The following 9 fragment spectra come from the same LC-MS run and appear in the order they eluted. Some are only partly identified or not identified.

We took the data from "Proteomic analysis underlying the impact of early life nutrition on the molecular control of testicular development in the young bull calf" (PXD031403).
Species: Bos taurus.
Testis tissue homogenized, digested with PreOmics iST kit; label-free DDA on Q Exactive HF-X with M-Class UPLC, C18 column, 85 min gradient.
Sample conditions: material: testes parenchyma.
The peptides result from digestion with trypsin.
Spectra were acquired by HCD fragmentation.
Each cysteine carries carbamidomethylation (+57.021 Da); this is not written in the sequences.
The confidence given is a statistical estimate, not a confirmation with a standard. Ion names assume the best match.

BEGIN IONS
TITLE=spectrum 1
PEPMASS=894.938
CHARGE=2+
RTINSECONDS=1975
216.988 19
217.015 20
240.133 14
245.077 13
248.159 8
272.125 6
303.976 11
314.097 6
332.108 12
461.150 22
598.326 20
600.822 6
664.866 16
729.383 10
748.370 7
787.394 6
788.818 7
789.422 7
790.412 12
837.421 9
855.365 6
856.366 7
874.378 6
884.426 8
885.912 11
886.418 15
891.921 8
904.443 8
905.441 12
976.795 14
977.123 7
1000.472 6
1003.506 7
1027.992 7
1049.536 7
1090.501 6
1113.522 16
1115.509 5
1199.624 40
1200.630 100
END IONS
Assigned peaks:
248.159 y2
314.097 b3-H2O
332.108 b3
461.150 b4
884.426 b8
885.912 precursor-NH3++
886.418 y8-H2O
904.443 y8
905.441 y8 iso1
1003.506 y9
1199.624 y11
1200.630 y11 iso1
Best candidate: DTDEKPVVDAQNEVTK selected as M+1 0.90
Explained intensity: 47%
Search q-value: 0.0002
From protein: LRR binding FLII interacting protein 1 (LRRFIP1, A0A3Q1MHP5)
Taxon: Bos taurus
Observed mass: 1787.861 Da (M+1 peak)

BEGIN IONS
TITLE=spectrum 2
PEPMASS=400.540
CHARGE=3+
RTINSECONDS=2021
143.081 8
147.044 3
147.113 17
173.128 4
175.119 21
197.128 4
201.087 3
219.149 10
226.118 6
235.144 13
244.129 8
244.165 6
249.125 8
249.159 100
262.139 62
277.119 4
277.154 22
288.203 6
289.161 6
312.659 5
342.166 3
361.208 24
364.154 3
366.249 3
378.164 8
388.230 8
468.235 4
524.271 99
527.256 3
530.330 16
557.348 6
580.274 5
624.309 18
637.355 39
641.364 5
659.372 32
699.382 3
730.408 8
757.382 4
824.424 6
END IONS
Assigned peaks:
147.113 y1
219.149 a2
244.129 y2-NH3
312.659 y5++
468.235 y8-H2O++
527.256 y4
624.309 y5
824.424 y7
Best candidate: VFESLPHENK 0.75; or another sequence or form 0.25
Observed mass: 1198.598 Da

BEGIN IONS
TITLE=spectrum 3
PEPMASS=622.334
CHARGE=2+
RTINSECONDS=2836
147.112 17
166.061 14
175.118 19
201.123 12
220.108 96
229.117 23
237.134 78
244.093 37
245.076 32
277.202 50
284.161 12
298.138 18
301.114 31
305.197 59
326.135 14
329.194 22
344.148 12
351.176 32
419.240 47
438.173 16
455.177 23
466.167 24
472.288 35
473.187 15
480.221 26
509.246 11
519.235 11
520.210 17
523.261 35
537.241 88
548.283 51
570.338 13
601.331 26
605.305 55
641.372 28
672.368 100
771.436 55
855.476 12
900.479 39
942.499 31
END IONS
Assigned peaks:
175.118 y1
284.161 b3-H2O
329.194 y3
419.240 y8-H2O++
570.338 y5
641.372 y6
855.476 y8
942.499 y9
Best candidate: STISDVALQPGR 0.85; or another sequence or form 0.15
Explained intensity: 14%
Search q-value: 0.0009
From protein: Heme A synthase COX15 (COX15, Q08DG6)
Taxon: Bos taurus
Observed mass: 1242.653 Da

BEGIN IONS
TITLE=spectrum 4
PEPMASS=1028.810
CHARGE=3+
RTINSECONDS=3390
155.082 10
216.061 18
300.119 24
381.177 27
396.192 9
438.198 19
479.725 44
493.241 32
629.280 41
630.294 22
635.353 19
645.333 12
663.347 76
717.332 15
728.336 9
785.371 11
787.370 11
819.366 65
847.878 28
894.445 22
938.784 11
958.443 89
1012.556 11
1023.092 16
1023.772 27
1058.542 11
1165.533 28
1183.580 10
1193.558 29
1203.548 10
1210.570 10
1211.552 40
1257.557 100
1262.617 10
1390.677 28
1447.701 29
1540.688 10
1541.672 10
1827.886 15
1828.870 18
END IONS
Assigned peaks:
155.082 internal-PG
300.119 internal-GEP(ox)
381.177 internal-PPGE
396.192 internal-P(ox)GPQ
479.725 y10++
493.241 internal-PGPP(ox)GA
629.280 y13++
635.353 a8
645.333 b8-H2O
663.347 b8
717.332 y7
787.370 y17-CH4SO++
819.366 y17++
847.878 y18++
894.445 y10-CH4SO
958.443 y10
1193.558 y13-CH4SO
1211.552 y25++
1257.557 y13
1262.617 b14
1390.677 b15
1447.701 b16
1827.886 b20
Best candidate: GLPGPP(ox)GAP(ox)GPQGFQGPPGEP(ox)GEP(ox)GASGPM(ox)GPR 0.35; or another sequence or form 0.65
Observed mass: 3083.408 Da

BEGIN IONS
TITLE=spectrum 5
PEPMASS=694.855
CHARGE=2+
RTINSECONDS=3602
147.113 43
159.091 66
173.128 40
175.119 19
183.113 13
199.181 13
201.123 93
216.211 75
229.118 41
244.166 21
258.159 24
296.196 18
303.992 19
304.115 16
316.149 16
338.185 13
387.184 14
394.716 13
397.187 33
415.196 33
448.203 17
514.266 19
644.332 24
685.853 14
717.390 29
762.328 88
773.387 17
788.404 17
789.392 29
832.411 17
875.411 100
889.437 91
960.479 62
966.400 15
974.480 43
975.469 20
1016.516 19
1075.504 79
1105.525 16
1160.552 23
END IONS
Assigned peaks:
173.128 a2
175.119 y1
183.113 b2-H2O
201.123 b2
296.196 b3-H2O
316.149 internal-SLD
387.184 internal-SLDA
685.853 precursor-H2O++
717.390 y6
832.411 y7
889.437 y8
960.479 y9
1075.504 y10
Best candidate: LSLDAGN(deam)SDLQVR 0.98
Explained intensity: 37%
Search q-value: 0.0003
From protein: Carbohydrate sulfotransferase (CHST14, A3KMX1)
Taxon: Bos taurus
Observed mass: 1387.695 Da

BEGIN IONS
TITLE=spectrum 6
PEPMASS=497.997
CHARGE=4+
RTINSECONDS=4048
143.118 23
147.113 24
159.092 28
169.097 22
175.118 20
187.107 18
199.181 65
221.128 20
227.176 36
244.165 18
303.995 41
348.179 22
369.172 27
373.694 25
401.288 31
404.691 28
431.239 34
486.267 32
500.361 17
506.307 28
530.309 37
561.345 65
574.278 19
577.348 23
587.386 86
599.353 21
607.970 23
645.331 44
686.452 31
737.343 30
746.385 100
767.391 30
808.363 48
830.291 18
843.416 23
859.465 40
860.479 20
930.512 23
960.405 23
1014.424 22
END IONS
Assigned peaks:
147.113 y1
373.694 y6++
431.239 y3
530.309 y4
645.331 y5
746.385 y6
859.465 y7
930.512 y8
Best candidate: VNESTHYDLALTDVHFK 0.90
Explained intensity: 25%
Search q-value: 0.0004
From protein: Tripeptidyl-peptidase 2 (TPP2, A5PK39)
Taxon: Bos taurus
Observed mass: 1987.959 Da

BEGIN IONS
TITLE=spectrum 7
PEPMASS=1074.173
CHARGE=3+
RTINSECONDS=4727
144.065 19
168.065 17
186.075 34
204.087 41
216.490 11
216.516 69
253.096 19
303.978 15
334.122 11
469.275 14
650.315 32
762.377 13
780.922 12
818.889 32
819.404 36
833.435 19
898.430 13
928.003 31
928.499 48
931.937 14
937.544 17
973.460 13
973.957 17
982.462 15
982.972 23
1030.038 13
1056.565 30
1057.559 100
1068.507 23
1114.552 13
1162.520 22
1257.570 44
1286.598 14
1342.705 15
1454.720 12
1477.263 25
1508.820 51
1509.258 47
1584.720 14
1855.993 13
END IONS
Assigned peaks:
650.315 y5
818.889 b16++
898.430 y7
931.937 b18++
973.460 b19-H2O++
973.957 b19-NH3++
982.462 b19++
982.972 b19++ iso1
1257.570 y10
1584.720 y13
Best candidate: GAGGALFVHRDTPENNPETPFDFTPENYK 0.60; or another sequence or form 0.40
Observed mass: 3219.497 Da

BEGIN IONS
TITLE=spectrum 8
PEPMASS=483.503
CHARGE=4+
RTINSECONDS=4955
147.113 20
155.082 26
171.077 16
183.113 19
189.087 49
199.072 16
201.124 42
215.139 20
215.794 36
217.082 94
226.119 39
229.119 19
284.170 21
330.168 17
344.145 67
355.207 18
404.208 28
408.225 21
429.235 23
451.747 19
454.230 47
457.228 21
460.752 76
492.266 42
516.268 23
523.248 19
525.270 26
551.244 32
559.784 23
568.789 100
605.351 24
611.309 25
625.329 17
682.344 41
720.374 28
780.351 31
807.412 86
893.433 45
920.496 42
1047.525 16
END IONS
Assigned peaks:
147.113 y1
155.082 internal-PG
189.087 internal-SE-CO
199.072 internal-SE-H2O
201.124 a2
217.082 internal-SE
226.119 internal-PGA
229.119 b2
284.170 y2
330.168 internal-LSE
344.145 b3
355.207 y3
404.208 y7++
429.235 a4
451.747 y8-H2O++
457.228 b4
460.752 y8++
492.266 y4
516.268 y9-H2O++
525.270 y9++
559.784 y10-H2O++
568.789 y10++
605.351 y5
611.309 b6
625.329 y11++
682.344 b7
720.374 y6
807.412 y7
920.496 y8
Best candidate: LDDLPGALSELSDLHAHK 0.99
Explained intensity: 78%
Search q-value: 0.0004
Observed mass: 1929.983 Da

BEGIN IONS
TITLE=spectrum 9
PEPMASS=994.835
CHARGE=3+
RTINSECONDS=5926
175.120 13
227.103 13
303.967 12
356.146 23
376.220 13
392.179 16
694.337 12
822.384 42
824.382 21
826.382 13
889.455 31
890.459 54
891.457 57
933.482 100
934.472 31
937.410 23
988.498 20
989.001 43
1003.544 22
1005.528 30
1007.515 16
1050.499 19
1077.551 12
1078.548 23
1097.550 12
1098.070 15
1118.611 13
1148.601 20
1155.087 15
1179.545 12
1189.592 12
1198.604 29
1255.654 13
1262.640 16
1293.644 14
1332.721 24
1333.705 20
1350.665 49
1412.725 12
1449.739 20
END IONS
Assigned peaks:
175.120 y1
933.482 y18++
934.472 y9
988.498 precursor-H2O+++
989.001 b19++
1005.528 y10
1097.550 y21++
1118.611 y11
1155.087 y22++
1189.592 y23-H2O++
1198.604 y23++
1255.654 y12
1262.640 y24++
Best candidate: GLASEQSDTVQPGDEIVHLAGTAMQGLTR selected as M+1 0.90
Explained intensity: 37%
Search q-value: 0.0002
From protein: Pro-interleukin-16 (IL16, Q0V8R5)
Taxon: Bos taurus
Observed mass: 2981.483 Da (M+1 peak)